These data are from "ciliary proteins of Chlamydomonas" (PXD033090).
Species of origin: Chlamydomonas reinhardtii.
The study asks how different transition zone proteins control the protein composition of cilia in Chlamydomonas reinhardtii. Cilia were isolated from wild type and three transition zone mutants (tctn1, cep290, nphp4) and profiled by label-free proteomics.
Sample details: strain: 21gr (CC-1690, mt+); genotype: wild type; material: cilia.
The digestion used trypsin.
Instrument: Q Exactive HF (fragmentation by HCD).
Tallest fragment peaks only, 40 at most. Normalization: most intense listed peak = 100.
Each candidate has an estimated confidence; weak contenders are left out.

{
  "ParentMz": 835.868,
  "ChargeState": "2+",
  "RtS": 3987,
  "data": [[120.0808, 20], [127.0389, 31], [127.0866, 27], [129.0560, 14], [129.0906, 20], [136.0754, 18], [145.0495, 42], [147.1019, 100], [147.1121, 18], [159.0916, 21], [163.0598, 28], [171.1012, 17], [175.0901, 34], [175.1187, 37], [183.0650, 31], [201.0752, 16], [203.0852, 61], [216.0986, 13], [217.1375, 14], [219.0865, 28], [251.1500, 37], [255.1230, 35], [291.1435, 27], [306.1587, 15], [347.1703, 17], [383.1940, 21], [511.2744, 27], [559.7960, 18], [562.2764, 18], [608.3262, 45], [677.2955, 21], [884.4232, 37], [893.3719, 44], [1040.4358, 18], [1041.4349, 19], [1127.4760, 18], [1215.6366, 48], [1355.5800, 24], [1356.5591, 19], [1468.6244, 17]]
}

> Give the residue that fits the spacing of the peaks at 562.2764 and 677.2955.
Delta = 115.0191; match: aspartate (D) (residue mass 115.0269).

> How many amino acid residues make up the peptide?
Residues: 15.

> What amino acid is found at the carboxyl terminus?
Arginine, written R.

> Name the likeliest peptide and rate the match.
AMLGGNSFSEDQQMR
Estimated confidence: high, 99%

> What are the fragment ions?
y1: 175.1187
y2: 306.1587
y4: 562.2764
y5: 677.2955
y7: 893.3719
y8: 1040.4358
y9: 1127.4760
y12: 1355.5800
y13: 1468.6244
b2: 203.0852
a2: 175.0901
imm. F: 120.0808
y8 M+1: 1041.4349

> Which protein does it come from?
1,3-beta-glucan synthase (CHLRE_13g574900v5, A0A2K3CZX6), residues 30 to 44.

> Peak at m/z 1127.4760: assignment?
m/z 1127.4760 is due to y9, that is, the last 9 residues (SFSEDQQMR), charge 1+.

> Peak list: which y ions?
y1, y2, y4, y5, y7, y8, y9, y12 and y13.